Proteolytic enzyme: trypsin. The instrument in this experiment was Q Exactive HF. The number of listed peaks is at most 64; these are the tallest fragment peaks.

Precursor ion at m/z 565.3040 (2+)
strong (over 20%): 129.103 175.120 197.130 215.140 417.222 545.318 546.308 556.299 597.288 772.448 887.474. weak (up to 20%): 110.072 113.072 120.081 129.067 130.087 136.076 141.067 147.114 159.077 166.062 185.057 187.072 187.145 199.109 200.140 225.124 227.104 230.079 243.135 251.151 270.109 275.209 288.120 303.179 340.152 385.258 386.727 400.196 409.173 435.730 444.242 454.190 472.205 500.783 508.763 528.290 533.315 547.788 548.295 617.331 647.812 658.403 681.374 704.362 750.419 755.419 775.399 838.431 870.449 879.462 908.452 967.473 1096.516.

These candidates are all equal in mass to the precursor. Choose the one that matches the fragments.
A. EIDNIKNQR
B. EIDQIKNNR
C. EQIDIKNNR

Selected: A, EIDNIKNQR.

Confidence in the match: confident
Ion assignments:
| m/z | ion |
|---|---|
| 175.12 | y1 |
| 215.14 | a2 |
| 225.12 | b2-H2O |
| 230.08 | internal DN |
| 243.14 | b2 |
| 303.18 | y2 |
| 340.15 | b3-H2O |
| 386.73 | y6^2 |
| 400.20 | y3-NH3 |
| 417.22 | y3 |
| 435.73 | y7-NH3^2 |
| 444.24 | y7^2 |
| 472.21 | b4 |
| 500.78 | y8^2 |
| 528.29 | y4-NH3 |
| 545.32 | y4 |
| 556.30 | precursor-H2O^2 |
| 658.40 | y5 |
| 755.42 | y6-NH3 |
| 772.45 | y6 |
| 870.45 | y7-NH3 |
| 887.47 | y7 |